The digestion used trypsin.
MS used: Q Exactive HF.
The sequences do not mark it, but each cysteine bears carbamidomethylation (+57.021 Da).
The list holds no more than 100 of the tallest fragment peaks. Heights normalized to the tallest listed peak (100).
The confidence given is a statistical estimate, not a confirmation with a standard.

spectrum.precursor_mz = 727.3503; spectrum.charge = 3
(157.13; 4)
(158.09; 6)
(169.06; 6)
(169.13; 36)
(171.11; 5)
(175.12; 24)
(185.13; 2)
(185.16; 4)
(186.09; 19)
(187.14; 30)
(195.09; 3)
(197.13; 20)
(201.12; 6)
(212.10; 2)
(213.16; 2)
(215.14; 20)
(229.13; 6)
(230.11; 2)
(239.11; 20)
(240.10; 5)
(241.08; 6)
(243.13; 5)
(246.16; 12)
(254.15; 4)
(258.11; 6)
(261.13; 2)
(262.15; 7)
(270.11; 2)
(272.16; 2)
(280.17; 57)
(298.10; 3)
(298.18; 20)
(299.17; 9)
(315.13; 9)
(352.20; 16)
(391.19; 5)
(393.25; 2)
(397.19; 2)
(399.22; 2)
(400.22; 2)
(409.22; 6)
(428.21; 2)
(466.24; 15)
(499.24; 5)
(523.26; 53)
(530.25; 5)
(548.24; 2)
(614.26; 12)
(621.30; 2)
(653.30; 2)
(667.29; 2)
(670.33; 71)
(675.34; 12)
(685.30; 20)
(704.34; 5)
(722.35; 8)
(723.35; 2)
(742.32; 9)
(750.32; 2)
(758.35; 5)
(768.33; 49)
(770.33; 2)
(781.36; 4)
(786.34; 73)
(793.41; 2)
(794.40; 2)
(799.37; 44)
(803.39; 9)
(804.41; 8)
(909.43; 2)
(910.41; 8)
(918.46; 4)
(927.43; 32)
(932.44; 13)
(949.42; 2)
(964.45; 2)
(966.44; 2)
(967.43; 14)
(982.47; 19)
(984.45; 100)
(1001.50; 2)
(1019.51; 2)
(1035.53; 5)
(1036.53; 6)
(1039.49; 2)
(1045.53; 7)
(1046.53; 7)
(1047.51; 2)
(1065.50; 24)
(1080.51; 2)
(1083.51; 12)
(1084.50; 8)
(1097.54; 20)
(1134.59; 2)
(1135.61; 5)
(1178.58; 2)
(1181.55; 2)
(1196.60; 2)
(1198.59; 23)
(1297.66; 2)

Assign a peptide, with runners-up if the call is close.
THLM[Oxidation]DATPVTLGQEFGGYAR (99%)

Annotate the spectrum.
- 158.09: y1-NH3
- 169.13: int. PV-CO
- 171.11: int. LG
- 175.12: y1
- 186.09: int. GQ
- 187.14: int. TL-CO
- 197.13: int. PV
- 201.12: int. VT
- 215.14: int. TL
- 229.13: y2-NH3
- 230.11: int. QE-CO
- 239.11: b2
- 240.10: int. QE-H2O
- 246.16: y2
- 254.15: int. TLG-H2O
- 258.11: int. QE
- 261.13: int. LM[Oxidation]
- 272.16: int. TLG
- 280.17: int. TPV-H2O
- 298.18: int. TPV
- 315.13: int. GQE
- 352.20: b3
- 399.22: int. TPVT
- 400.22: int. TLGQ
- 409.22: y3
- 428.21: int. LGQE
- 466.24: y4
- 499.24: b4
- 523.26: y5
- 614.26: b5
- 621.30: b6-CH4SO
- 653.30: y6-NH3
- 667.29: b6-H2O
- 670.33: y6
- 685.30: b6
- 758.35: a7
- 768.33: b7-H2O
- 781.36: y7-H2O
- 786.34: b7
- 799.37: y7
- 909.43: y8-H2O
- 910.41: y8-NH3
- 918.46: b9-CH4SO
- 927.43: y8
- 964.45: b9-H2O
- 966.44: y9-H2O
- 967.43: y9-NH3
- 982.47: b9
- 984.45: y9
- 1019.51: b10-CH4SO
- 1065.50: b10-H2O
- 1080.51: y10-NH3
- 1083.51: b10
- 1097.54: y10
- 1178.58: b11-H2O
- 1181.55: y11-NH3
- 1196.60: b11
- 1198.59: y11
- 1297.66: y12
Likely also present: NPKPCPVLEVIEQGQVESR/3 at m/z 727.05, with b2 212.10, y2 262.15, y3 391.19, y6 675.34, b7 793.41, y8 932.44, b9 1035.53, y9 1045.53, b10 1134.59